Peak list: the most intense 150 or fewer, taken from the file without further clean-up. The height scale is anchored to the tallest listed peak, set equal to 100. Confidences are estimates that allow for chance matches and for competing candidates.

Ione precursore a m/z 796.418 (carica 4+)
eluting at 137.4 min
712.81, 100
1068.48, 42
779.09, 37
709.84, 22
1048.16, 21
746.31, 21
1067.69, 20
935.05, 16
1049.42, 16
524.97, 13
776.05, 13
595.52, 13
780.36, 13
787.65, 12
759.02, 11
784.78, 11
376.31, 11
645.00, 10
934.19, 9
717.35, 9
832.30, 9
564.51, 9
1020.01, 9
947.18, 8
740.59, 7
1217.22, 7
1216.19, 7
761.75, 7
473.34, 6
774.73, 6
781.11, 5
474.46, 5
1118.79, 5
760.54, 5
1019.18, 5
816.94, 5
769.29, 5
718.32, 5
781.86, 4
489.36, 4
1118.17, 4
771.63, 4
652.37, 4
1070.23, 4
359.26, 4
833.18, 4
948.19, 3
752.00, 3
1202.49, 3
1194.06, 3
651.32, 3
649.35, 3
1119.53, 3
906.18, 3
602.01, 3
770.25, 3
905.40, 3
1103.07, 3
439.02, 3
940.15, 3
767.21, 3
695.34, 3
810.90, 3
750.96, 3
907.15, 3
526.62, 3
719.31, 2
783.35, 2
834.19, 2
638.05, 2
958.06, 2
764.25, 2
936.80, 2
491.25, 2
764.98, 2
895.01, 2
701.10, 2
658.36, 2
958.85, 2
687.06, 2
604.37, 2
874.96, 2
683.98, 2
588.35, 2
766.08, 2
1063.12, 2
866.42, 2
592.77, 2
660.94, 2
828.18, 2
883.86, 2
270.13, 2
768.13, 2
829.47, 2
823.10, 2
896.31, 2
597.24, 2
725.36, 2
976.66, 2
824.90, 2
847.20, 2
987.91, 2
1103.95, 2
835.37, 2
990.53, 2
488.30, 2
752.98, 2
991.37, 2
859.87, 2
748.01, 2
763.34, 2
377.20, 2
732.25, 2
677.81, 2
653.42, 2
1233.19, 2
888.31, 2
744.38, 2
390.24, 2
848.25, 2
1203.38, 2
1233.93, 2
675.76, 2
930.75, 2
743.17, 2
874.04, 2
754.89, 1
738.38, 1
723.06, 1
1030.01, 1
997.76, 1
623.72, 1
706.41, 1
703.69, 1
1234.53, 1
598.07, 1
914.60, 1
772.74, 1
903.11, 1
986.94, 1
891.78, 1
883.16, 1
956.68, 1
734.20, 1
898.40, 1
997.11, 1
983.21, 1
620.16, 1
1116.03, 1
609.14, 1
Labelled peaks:
- y1, 376.31
- y1 isotope, 377.20
- y2, 491.25
- y6^2+, 595.52
- y7^2+, 645.00
- y15^3+, 712.81
- y4, 717.35
- y4 isotope, 718.32
- y16^3+, 746.31
- y9^2+, 759.02
- b4, 779.09
- y5, 832.30
- y5 isotope, 833.18
- y12^2+, 934.19
- b6, 947.18
- b6 isotope, 948.19
- y14^2+, 1020.01
- b7, 1048.16
- y15^2+, 1068.48
Sequence: [TMT6plex]-EEYQPATPGLGM[Oxidation]FVEVK[TMT6plex]DPEDK[TMT6plex] (firm)
Formula: C134[13C]12H227N28[15N]3O45S
Calculated monoisotopic mass: 3181.6462 Da
Protein's organism: Homo sapiens
Residues whose order the peaks leave open: E1-Q4, P5-A6, G9-L10, G11-F13, V14-E15, P19-E20

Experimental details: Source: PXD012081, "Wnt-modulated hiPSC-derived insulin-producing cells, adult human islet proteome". Sample source (organism): Homo sapiens. Sample conditions: run type: fraction series; material: hiPSC-derived pancreatic endocrine cells and adult pancreatic islets (mixed in TMT pool); extract: basic pH reversed-phase peptide fraction. The digest was prepared with trypsin. Mass spectrometer Orbitrap Fusion, fragmentation CID. Low-resolution MS/MS; allow 0.5 m/z on fragment masses.